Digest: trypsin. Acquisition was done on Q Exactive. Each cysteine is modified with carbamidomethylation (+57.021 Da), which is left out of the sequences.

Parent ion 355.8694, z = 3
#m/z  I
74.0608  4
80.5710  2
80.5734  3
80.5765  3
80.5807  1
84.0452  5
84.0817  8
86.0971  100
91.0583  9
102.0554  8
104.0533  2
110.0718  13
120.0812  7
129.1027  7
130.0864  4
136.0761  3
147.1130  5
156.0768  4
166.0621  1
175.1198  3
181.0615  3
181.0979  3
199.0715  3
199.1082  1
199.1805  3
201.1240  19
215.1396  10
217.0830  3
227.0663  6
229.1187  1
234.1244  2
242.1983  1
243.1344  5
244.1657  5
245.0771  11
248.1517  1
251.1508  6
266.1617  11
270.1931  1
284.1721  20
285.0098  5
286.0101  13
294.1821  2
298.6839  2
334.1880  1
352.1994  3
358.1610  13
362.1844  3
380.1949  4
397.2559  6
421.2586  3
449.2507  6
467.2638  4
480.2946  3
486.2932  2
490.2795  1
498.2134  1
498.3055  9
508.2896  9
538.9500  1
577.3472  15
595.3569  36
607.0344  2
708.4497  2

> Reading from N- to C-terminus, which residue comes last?
Lysine [K].

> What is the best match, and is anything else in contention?
LEDLPTIHK (confidence 0.99)

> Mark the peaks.
y1 147.1130; y1++ 74.0608; y2 284.1721; y3 397.2559; y4 498.3055; y5 595.3569; b2 243.1344; b3 358.1610; y1-H2O 129.1027; y1-NH3 130.0864; y2-H2O 266.1617; y4-H2O 480.2946; y5-H2O 577.3472; a2 215.1396; internal PT-H2O 181.0979; internal PT 199.1082; internal DL-CO 201.1240; internal ED-CO 217.0830; internal ED-H2O 227.0663; internal DL 229.1187; internal ED 245.0771; internal IH 251.1508; internal TIH-H2O 334.1880; internal TIH 352.1994; internal PTIH 449.2507; imm. E-H2O 84.0452; imm. K-NH3 84.0817; imm. L/I 86.0971; imm. E 102.0554; imm. H 110.0718

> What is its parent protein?
Nicotinate phosphoribosyltransferase (pncB, A0A0B7H075, Treponema phagedenis), residues 422 to 430.